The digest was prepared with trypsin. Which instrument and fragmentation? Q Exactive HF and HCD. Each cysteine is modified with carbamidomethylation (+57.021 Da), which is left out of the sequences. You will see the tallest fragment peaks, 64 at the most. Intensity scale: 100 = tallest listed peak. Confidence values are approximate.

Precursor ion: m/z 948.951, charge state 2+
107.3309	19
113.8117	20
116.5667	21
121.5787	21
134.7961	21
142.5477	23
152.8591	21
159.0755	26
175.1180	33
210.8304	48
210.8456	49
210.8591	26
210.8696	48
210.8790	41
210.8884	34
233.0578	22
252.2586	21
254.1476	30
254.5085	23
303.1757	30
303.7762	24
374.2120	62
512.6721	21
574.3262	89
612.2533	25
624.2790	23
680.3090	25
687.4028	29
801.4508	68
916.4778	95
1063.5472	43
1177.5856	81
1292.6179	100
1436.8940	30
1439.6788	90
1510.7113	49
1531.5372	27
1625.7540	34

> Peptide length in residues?
Its length is 17 residues.

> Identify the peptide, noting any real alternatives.
ASIDAFDNFDNISLAQR
Estimated confidence: very strong

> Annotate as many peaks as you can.
ion	m/z
b_2	159.0755
y_1	175.1180
b_3-H2O	254.1476
y_2	303.1757
y_3	374.2120
y_5	574.3262
y_6	687.4028
y_7	801.4508
y_8	916.4778
y_9	1063.5472
y_10	1177.5856
y_11	1292.6179
y_12	1439.6788
y_13	1510.7113
y_14	1625.7540

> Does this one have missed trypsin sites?
Zero missed sites.

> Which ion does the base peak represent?
The ion observed at m/z 1292.6179 is y_11. It represents the last 11 residues (DNFDNISLAQR), charge 1+.

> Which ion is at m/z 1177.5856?
Ion y_10 is the peak at m/z 1177.5856: the last 10 residues (NFDNISLAQR), charge 1+.

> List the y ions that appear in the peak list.
y1, y2, y3, y5, y6, y7, y8, y9, y10, y11, y12, y13 and y14.